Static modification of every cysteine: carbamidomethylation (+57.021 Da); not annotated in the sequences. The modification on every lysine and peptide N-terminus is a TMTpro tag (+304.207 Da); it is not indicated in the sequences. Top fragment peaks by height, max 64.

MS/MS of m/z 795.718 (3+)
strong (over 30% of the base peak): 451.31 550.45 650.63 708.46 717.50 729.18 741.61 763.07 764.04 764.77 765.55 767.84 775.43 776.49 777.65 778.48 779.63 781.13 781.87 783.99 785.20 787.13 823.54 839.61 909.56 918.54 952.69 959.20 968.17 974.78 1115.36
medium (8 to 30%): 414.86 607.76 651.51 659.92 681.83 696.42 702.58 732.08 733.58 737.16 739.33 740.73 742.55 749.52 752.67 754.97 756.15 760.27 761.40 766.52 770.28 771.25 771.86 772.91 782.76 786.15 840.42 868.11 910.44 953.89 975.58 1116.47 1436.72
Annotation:
ion	m/z
b13²⁺	839.61
y4	708.46
y1	451.31
b15-H2O²⁺ or b6-H2O	909.56
b11²⁺	717.50
b12²⁺	781.87
b16²⁺	968.17
y2	550.45
b15²⁺	918.54
y5	823.54
y6	952.69
b5²⁺	414.86
y6 M+1	953.89
b14²⁺	868.11
b10²⁺	659.92
ID: SPHSDVGCSSDEDGTVK
Conf.: 0.99
Modified residues: only the fixed ones
Theoretical neutral mass: 2384.1411 Da
Bond coverage: 8 of 16
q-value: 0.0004
Species: Homo sapiens

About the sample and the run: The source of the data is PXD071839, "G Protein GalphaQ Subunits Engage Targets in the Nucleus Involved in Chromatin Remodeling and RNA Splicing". Derived from Homo sapiens. Proximity labeling screen to identify signaling partners of the G protein alpha subunit Galphaq in HEK293A cells using TurboID fused to wild-type or constitutively active (Q209L) Galphaq, with a plasma membrane-targeted TurboID-CaaX as a non-specific control, each in triplicate. Biotinylated proteins were captured by streptavidin and quantified by TMT10plex multiplexed LC-MS/MS. Sample details: strain: HEK293A; material: cells; extract: streptavidin pulldown of biotinylated proteins; multiplexed conditions: Galphaq(Q209L)-TurboID, Galphaq(wild type)-TurboID, TurboID-CaaX control. Peptides were generated by digestion with trypsin. Acquisition: CID on Orbitrap Fusion. Expect fragment mass errors of up to 0.5 m/z.